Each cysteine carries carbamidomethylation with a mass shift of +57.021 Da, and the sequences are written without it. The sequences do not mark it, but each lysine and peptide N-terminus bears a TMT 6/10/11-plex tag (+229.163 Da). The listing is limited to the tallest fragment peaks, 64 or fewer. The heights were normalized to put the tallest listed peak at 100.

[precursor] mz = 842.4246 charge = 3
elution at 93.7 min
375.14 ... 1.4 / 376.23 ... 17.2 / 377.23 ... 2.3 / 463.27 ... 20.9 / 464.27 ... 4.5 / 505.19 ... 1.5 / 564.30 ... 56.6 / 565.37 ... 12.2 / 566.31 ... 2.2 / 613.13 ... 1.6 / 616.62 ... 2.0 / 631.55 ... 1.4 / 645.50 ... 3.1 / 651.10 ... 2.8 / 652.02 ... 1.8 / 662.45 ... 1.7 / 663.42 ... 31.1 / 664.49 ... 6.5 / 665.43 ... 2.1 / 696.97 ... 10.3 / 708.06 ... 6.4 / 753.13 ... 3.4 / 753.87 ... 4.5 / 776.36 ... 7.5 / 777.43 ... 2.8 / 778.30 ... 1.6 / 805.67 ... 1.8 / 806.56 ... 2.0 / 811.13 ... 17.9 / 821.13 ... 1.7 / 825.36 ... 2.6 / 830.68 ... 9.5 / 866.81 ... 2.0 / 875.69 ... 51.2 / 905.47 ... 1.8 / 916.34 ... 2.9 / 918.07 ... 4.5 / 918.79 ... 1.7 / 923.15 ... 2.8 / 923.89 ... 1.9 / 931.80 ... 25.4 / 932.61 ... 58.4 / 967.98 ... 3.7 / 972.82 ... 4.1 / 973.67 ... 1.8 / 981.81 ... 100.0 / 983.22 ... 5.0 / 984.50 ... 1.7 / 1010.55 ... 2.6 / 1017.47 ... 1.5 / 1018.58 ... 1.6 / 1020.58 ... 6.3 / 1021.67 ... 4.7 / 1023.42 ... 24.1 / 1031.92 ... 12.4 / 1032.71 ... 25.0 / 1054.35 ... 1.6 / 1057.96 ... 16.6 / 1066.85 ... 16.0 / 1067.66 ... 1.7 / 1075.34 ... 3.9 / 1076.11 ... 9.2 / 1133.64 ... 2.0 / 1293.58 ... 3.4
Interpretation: HEQEYTTNCIDELVTSK
Match confidence: almost certain, 99%
Modifications: only the fixed ones; Molecular formula: C102[13C]8H175N25[15N]2O38S; Precursor error: -0.1 ppm; Bond coverage: 11 of 16; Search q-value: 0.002; Protein match: Protein kinase domain-containing protein (PAPYR_9454, A0ABQ8U8A8); Position in protein: 53-69; Organism: Paratrimastix pyriformis; Termini: one end was not made by the enzyme
Marked peaks:
m/z 981.81: b14^2+
m/z 564.30: y3
m/z 875.69: b12^2+
m/z 663.42: y4
m/z 931.80: b13^2+
m/z 1023.42: b15-17^2+ or b15-18^2+
m/z 463.27: y2
m/z 811.13: b11^2+
m/z 376.23: y1
m/z 1066.85: b16-18^2+ or b16-17^2+
m/z 1031.92: b15^2+
m/z 565.37: y3 iso1
m/z 696.97: b9^2+
m/z 776.36: y5
m/z 664.49: y4 iso1
m/z 1020.58: y7
m/z 1021.67: y7 iso1
m/z 464.27: y2 iso1
m/z 1293.58: y9
m/z 916.34: b5
m/z 777.43: y5 iso1
m/z 1133.64: y8
m/z 1017.47: b6

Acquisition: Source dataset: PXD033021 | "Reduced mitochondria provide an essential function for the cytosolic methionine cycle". Species of origin: Paratrimastix pyriformis. Experimental condition: material: cells; tmt channels: differential centrifugation subcellular fractions (LOPIT). Cleaved with trypsin. These are CID spectra acquired on Orbitrap Fusion. Low-resolution MS/MS; allow 0.5 m/z on fragment masses.